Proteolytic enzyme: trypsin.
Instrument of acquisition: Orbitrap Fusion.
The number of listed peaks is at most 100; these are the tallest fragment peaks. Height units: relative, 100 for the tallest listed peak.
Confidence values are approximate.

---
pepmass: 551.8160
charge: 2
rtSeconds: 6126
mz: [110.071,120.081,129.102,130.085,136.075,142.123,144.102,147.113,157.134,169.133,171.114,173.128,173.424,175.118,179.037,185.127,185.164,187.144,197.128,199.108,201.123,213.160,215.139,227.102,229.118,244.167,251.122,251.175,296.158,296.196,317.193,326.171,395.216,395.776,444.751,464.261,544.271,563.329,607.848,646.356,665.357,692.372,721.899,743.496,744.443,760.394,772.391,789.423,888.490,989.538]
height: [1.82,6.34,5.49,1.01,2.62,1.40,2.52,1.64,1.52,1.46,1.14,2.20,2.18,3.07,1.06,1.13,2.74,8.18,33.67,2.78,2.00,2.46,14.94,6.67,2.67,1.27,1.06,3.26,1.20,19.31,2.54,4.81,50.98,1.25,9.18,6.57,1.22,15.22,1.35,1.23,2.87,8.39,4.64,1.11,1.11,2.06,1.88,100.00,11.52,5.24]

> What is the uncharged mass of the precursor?
1101.617 Da, which is the difference m/z − 1.00728 multiplied by 2.

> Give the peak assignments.
  175.118 y1
  317.193 y3
  464.261 y4
  563.329 y5
  692.372 y6
  789.423 y7
  395.216 y7 2+
  888.490 y8
  444.751 y8 2+
  989.538 y9
  215.139 b2
  772.391 y7-NH3
  197.128 b2-H2O
  296.196 b3-H2O
  187.144 a2
  173.128 int TV-CO
  199.108 int PE-CO
  201.123 int TV
  227.102 int PE
  229.118 int EV
  326.171 int VPE
  120.081 immonium F

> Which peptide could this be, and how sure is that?
ITVPEVFAAR
Reliability: secure
Other contenders: -